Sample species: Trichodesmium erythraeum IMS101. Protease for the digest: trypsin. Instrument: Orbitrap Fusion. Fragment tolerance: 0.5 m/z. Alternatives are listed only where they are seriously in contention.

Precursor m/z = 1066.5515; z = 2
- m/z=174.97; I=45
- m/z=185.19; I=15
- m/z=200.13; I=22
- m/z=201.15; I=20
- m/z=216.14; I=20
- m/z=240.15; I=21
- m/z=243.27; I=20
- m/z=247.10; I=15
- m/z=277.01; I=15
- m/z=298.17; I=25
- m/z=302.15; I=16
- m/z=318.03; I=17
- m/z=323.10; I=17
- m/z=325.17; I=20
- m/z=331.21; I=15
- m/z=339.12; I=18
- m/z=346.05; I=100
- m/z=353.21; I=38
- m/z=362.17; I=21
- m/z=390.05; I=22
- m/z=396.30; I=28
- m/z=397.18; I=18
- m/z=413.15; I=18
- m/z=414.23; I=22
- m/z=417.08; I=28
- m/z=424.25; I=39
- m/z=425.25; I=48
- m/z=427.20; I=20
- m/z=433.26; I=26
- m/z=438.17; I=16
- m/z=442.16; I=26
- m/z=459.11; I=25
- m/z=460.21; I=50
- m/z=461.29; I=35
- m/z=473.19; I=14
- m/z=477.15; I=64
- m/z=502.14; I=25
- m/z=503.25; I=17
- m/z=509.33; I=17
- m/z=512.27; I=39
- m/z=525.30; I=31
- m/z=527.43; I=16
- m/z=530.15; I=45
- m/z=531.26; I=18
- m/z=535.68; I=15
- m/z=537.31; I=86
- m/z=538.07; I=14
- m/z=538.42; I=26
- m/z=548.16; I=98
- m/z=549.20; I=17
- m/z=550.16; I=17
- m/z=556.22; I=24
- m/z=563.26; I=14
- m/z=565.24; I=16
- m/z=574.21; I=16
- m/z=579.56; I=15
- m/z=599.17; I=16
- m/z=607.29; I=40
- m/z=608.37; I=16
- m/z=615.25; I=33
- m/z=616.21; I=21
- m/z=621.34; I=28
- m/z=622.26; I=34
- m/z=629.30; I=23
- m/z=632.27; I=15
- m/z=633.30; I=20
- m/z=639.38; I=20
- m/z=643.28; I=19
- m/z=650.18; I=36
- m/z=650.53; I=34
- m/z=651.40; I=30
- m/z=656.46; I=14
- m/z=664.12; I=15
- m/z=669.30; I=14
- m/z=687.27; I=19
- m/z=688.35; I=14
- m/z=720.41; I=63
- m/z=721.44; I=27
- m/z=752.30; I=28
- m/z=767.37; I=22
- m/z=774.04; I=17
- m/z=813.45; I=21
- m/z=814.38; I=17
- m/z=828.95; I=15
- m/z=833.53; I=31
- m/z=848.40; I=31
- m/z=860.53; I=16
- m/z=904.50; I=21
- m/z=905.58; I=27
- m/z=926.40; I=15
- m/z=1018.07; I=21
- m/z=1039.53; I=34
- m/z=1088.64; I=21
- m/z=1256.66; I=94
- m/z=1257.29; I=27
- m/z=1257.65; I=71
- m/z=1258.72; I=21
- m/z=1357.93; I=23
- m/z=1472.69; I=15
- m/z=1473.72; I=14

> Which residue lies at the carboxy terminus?
Lysine, symbol K.

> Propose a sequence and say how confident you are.
AMDDDINTPAALAILFELAK (very high, 99%)

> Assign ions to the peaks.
[(548.16, "b5"), (1256.66, "y12"), (720.41, "y6"), (460.21, "y4"), (174.97, "a2"), (530.15, "b5-H2O"), (607.29, "y5"), (833.53, "y7"), (721.44, "y6 isotope"), (200.13, "y2-H2O"), (904.50, "y8"), (1088.64, "y10"), (633.30, "a6"), (643.28, "b6-H2O"), (531.26, "b5-H2O isotope"), (318.03, "b3"), (549.20, "b5 isotope"), (608.37, "y5 isotope"), (331.21, "y3")]

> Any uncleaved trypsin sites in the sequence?
No site was missed.